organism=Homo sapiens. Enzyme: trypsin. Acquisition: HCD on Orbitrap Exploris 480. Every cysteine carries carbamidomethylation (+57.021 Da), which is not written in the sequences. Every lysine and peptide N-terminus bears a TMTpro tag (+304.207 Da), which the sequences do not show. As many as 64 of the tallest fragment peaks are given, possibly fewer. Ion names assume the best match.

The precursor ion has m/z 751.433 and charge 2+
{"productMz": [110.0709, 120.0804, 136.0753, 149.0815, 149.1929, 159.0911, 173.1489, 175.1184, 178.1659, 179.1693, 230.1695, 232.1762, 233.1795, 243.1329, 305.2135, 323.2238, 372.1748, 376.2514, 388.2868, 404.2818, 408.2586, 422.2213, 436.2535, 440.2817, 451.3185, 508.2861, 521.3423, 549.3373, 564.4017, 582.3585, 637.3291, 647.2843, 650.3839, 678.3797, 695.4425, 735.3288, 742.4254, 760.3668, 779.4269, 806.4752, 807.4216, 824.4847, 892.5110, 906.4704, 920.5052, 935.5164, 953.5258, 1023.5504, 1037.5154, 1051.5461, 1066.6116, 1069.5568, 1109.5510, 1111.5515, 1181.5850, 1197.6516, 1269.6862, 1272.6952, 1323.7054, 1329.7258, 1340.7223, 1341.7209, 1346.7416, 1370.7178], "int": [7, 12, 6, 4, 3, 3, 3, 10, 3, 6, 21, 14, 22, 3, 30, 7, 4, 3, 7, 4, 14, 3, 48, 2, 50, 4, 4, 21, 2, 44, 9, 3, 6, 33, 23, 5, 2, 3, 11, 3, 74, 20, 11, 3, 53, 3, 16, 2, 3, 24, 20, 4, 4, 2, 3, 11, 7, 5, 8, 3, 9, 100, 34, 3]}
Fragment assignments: [(807.4216, "b4"), (920.5052, "b5"), (451.3185, "y1"), (436.2535, "b1"), (582.3585, "y2"), (678.3797, "b3"), (305.2135, "intact tag"), (1051.5461, "b6"), (695.4425, "y3"), (549.3373, "b2"), (824.4847, "y4"), (1066.6116, "y6"), (953.5258, "y5"), (408.2586, "a1"), (892.5110, "a5"), (779.4269, "a4"), (650.3839, "a3"), (372.1748, "LEE internal"), (521.3423, "a2"), (935.5164, "y5-H2O"), (806.4752, "y4-H2O"), (243.1329, "LE internal"), (1023.5504, "a6"), (742.4254, "parent-H2O²⁺")]
Proposed peptide: MLEEIMK
P(correct): 99%
Other contenders: none close
Mods: only the fixed ones | Elemental formula: C54[13C]14H118N10[15N]4O18S2 | Calculated monoisotopic mass: 1500.8541 Da | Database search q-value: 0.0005 | Protein: Fibrinogen gamma chain (FGG, P02679) | Residues: 115-121 | Organism: Homo sapiens | Neutral mass: 1500.851 Da